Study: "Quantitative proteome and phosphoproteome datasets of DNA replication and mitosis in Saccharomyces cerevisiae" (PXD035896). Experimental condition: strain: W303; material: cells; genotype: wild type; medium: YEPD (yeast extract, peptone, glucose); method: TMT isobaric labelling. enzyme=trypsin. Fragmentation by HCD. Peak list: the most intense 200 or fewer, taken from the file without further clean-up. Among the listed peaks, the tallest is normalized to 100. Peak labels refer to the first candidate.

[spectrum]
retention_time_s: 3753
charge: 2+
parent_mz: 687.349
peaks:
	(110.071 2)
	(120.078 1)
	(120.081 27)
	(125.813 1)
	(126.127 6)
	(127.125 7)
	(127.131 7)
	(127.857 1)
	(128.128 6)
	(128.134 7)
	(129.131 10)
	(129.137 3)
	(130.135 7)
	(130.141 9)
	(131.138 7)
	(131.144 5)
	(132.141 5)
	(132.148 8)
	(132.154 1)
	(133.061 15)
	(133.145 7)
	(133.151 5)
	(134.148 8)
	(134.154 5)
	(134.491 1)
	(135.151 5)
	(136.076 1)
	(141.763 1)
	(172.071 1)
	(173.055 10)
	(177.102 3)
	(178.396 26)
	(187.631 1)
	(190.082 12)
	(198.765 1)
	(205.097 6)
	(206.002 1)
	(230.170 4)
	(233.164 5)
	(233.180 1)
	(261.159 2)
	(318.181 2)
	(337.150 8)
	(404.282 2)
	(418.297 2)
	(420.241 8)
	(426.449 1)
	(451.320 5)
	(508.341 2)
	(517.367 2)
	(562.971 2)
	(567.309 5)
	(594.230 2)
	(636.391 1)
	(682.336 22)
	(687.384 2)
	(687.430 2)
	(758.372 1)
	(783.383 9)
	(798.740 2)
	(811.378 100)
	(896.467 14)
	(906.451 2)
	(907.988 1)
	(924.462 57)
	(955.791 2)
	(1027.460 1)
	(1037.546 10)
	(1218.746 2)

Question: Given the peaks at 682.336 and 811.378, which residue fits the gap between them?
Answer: Here the gap is 129.042, a match for glutamate (E) with its residue mass of 129.043.

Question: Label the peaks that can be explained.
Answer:
- y2 +GN, 190.082
- y3 +F, 337.150
- b1 +(+304.21)-D, 420.241
- b2 +F, 567.309
- b3 +D, 682.336
- b4 +E, 811.378
- b5 +I, 924.462
- b6 +I, 1037.546
- y2-H2O, 172.071
- y2-NH3, 173.055
- b5-H2O, 906.451
- a4, 783.383
- a5, 896.467
- int FG-CO, 177.102
- int FG, 205.097
- int IF-CO, 233.164
- int IF, 261.159
- int IFG, 318.181
- immonium F, 120.081
- tag reporter, 126.127
- tag reporter, 127.125
- tag reporter, 127.131
- tag reporter, 128.128
- tag reporter, 128.134
- tag reporter, 129.131
- tag reporter, 129.137
- tag reporter, 130.135
- tag reporter, 130.141
- tag reporter, 131.138
- tag reporter, 131.144
- tag reporter, 132.141
- tag reporter, 132.148
- tag reporter, 132.154
- tag reporter, 133.145
- tag reporter, 133.151
- tag reporter, 134.148
- tag reporter, 134.154
- tag reporter, 135.151

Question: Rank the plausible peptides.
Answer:
1) (+304.21)-DFDEIIFGN	near certain